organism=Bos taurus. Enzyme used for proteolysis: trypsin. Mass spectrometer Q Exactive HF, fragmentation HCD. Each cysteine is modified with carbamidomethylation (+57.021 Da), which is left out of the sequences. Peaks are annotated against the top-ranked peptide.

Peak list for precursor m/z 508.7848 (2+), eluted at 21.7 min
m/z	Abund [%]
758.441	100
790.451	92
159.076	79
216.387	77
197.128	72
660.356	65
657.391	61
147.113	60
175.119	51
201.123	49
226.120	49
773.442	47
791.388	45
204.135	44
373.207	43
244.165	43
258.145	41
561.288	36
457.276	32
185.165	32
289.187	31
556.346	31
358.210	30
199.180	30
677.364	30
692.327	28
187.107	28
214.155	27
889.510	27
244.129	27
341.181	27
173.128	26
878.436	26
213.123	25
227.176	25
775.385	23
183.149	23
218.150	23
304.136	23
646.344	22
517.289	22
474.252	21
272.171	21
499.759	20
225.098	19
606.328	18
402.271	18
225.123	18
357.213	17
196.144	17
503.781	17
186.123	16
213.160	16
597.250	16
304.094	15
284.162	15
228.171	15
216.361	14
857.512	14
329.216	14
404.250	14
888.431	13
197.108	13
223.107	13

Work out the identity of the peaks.
147.113 y1, 226.120 b3-H2O, 244.129 b3, 258.145 y2-H2O, 329.216 a4, 357.213 b4, 373.207 y3, 474.252 y4, 561.288 y5, 660.356 y6, 773.442 y7

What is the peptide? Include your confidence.
GSVIVSTPEK (0.99)
Probably mixed in: SAVTTVVNPK, 2+, precursor 508.29. Ions: 159.076 b2, 244.165 y2, 358.210 y3, 457.276 y4, 556.346 y5, 657.391 y6, 758.441 y7, 857.512 y8